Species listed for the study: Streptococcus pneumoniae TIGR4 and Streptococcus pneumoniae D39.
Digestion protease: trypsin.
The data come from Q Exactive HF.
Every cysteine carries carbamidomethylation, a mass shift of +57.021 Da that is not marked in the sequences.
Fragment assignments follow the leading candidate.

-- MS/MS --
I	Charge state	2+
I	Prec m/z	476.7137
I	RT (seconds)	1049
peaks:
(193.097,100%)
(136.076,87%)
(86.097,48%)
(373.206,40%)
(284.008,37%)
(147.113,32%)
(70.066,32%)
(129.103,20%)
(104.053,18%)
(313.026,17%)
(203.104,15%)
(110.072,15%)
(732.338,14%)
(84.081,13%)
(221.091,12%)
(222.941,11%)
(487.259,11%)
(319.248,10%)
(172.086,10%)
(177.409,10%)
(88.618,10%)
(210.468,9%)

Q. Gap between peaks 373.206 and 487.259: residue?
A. The residue matching the gap of 114.053 is asparagine (N), residue mass 114.043.

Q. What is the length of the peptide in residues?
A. It contains 8 residues.

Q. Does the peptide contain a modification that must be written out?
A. None.

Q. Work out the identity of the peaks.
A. [(70.066, "immonium P"), (84.081, "immonium K-NH3"), (104.053, "immonium M"), (129.103, "y1-H2O"), (136.076, "immonium Y"), (147.113, "y1"), (193.097, "a2"), (221.091, "b2"), (373.206, "y3"), (487.259, "y4"), (732.338, "y6")]

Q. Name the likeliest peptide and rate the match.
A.
1) GYMNNPEK | 0.99

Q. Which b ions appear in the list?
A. b2.